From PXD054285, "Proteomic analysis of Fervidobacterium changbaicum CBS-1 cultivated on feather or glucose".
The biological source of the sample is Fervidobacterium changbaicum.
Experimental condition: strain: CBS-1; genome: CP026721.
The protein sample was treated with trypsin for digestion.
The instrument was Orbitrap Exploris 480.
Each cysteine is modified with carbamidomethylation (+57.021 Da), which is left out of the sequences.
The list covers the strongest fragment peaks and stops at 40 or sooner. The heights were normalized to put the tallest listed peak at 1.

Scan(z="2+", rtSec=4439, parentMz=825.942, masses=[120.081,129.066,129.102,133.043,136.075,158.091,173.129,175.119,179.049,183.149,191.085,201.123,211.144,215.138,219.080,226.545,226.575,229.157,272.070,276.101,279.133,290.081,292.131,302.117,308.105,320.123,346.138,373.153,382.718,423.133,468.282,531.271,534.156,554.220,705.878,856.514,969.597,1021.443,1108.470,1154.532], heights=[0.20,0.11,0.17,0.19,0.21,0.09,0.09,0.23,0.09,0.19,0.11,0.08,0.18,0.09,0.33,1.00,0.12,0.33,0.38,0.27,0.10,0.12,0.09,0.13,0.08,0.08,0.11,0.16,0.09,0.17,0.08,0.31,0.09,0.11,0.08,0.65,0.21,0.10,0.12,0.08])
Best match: M(+15.99)ATAYQIPVTGIIEK
Match confidence: 0.90
Chemical formula: C74H123N17O23S
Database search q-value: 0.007
Taxon: Fervidobacterium changbaicum
Order not fixed by the main ion series: M1-A2, T3-Q6, P8-K15
Peaks accounted for: 129.102: y1-H2O | 136.075: immonium Y | 191.085: a2 | 219.080: b2 | 292.131: a3 | 302.117: b3-H2O | 373.153: b4-H2O | 468.282: internal PVTGI | 856.514: y8 | 969.597: y9